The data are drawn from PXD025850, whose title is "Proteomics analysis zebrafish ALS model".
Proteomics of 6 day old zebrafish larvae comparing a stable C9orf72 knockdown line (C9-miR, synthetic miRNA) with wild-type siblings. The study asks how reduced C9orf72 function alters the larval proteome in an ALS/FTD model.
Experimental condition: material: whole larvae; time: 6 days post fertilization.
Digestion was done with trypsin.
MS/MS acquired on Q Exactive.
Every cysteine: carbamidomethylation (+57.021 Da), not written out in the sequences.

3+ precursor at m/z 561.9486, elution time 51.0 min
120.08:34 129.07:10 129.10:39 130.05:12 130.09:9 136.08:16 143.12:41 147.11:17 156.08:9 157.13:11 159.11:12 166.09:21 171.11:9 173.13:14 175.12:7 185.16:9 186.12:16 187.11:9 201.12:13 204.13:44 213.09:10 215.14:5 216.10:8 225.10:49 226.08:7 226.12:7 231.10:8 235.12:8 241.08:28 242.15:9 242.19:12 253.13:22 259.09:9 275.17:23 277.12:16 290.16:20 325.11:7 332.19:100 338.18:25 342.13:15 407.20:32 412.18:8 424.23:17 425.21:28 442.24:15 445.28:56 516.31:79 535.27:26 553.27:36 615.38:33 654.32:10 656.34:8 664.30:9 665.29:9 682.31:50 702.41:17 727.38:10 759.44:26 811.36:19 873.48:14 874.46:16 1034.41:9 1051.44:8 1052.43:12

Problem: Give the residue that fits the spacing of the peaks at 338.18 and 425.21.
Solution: A gap of 87.03 fits serine (S), residue mass 87.03.

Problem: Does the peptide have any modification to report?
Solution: No, nothing to report.

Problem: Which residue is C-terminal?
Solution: K = lysine.

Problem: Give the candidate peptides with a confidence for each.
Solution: HSLSQEENGSVAIGAGK (99%)

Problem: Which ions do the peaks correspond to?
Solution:
mz,ion
129.07,internal GA
129.10,y1-H2O
130.09,y1-NH3
143.12,internal VA-CO
147.11,y1
171.11,internal VA
173.13,internal SL-CO
186.12,y2-H2O
187.11,y2-NH3
201.12,internal SL
204.13,y2
216.10,internal SQ
225.10,b2
231.10,internal EE-CO
241.08,internal EE-H2O
242.15,internal AIG
259.09,internal EE
275.17,y3
332.19,y4
338.18,b3
407.20,b4-H2O
425.21,b4
445.28,y5
516.31,y6
535.27,b5-H2O
553.27,b5
615.38,y7
654.32,a6
664.30,b6-H2O
665.29,b6-NH3
682.31,b6
702.41,y8
759.44,y9
811.36,b7
873.48,y10
1051.44,b10-H2O
1052.43,b10-NH3

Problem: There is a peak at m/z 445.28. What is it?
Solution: The ion at m/z 445.28 is y5, corresponding to the last 5 residues (IGAGK), charge 1+.

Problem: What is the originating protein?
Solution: pancreatic elastase II (ela2l, Q7SZ51), residues 88 to 104.

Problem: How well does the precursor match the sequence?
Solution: Against the calculated m/z of 561.9481, the error is +0.9 ppm.